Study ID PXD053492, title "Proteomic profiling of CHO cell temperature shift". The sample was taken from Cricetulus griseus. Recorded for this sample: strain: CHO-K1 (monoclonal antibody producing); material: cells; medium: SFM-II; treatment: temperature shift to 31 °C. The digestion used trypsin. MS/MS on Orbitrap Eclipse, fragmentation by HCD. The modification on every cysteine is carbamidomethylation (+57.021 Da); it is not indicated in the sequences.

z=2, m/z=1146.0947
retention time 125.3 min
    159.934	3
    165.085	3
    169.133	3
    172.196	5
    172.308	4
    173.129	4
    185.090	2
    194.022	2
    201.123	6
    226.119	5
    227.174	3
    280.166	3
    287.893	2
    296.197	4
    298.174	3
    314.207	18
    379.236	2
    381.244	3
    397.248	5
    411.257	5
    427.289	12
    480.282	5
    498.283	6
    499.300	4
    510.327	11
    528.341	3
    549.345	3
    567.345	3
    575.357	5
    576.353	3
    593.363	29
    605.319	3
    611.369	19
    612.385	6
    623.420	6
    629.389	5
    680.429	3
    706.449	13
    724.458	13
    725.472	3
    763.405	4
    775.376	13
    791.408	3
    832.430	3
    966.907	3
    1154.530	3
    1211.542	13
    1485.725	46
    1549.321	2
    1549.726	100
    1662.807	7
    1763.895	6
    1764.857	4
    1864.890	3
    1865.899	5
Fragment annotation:
y5 605.319
y6 791.408
y9 1154.530
y10 1211.542
y13 1549.726
y13(2+) 775.376
y14 1662.807
y15 1763.895
y16 1864.890
b2 201.123
b3 314.207
b4 427.289
b5 528.341
b6 629.389
y13-64 1485.725
b3-18 296.197
b5-18 510.327
b6-18 611.369
b7-18 724.458
a2 173.129
internal-PQ 226.119
internal-LL 227.174
y16+i 1865.899
Candidate: SLLLTTIPQIGSM(+15.99)EWSETLR, 99%
Modifications: oxidation on M13 | Precursor error: -5.7 ppm | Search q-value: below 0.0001 | Precursor neutral mass: 2290.175 Da